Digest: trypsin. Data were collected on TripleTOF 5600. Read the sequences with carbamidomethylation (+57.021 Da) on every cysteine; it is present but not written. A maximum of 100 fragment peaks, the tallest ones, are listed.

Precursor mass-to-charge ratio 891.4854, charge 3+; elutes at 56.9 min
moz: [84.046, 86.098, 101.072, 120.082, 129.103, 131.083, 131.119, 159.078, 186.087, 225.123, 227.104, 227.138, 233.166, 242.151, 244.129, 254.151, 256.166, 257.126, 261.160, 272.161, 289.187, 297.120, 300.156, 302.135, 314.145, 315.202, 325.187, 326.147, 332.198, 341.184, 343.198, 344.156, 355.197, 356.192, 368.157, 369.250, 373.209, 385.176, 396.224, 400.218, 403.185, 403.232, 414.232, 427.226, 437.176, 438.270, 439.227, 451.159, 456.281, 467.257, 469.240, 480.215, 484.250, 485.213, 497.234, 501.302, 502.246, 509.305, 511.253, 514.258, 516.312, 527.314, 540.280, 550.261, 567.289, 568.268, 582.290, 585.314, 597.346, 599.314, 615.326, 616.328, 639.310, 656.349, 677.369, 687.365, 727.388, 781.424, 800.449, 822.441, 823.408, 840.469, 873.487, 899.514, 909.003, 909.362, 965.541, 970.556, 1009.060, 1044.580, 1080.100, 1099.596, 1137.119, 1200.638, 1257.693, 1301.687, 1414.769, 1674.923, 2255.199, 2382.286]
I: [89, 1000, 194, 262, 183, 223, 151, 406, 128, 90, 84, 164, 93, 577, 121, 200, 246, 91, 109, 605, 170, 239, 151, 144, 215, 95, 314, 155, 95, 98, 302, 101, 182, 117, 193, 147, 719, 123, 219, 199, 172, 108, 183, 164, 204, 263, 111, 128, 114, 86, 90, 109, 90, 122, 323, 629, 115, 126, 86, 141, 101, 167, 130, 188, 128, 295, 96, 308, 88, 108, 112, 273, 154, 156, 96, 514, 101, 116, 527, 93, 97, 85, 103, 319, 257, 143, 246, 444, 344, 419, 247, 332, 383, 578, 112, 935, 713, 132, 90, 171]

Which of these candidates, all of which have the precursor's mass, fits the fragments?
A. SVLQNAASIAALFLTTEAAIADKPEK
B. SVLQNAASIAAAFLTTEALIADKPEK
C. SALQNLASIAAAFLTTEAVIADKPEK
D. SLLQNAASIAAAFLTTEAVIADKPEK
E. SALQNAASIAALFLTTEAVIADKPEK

Answer: E
Compare the matched b and y ions: 5 for A, 5 for B, 19 for C, 12 for D and 25 for E.

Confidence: 0.99
Ion assignments:
- 86.10: imm(L/I)
- 101.07: imm(Q)
- 120.08: imm(F)
- 129.10: y1-H2O
- 131.08: a2
- 159.08: b2
- 186.09: int. NA
- 227.10: int. PE
- 233.17: int. LF-CO
- 242.15: y4-H2O^2+
- 244.13: int. DK
- 254.15: b3-H2O
- 256.17: int. IAA
- 257.13: int. NAA
- 261.16: int. LF
- 272.16: b3
- 300.16: y5-NH3^2+
- 302.14: int. TEA
- 314.15: int. QNA
- 332.20: int. ALF
- 343.20: int. AASI
- 344.16: int. NAAS
- 355.20: y3-H2O
- 356.19: int. LQN
- 369.25: int. IAAL
- 373.21: y3
- 400.22: b4
- 403.23: int. AALF
- 427.23: int. ALQN
- 497.23: b5-NH3
- 501.30: y4
- 514.26: b5
- 567.29: b6-H2O
- 568.27: b6-NH3
- 616.33: y5
- 639.31: b7-NH3
- 687.37: y6
- 781.42: y14^2+
- 800.45: y7
- 873.49: y16^2+
- 899.51: y8
- 909.00: y17^2+
- 965.54: y18^2+
- 970.56: y9
- 1009.06: y19^2+
- 1044.58: y20^2+
- 1080.10: y21^2+
- 1099.60: y10
- 1137.12: y22^2+
- 1200.64: y11
- 1257.69: y24^2+
- 1301.69: y12
- 1414.77: y13
- 1674.92: y15
- 2255.20: y22-H2O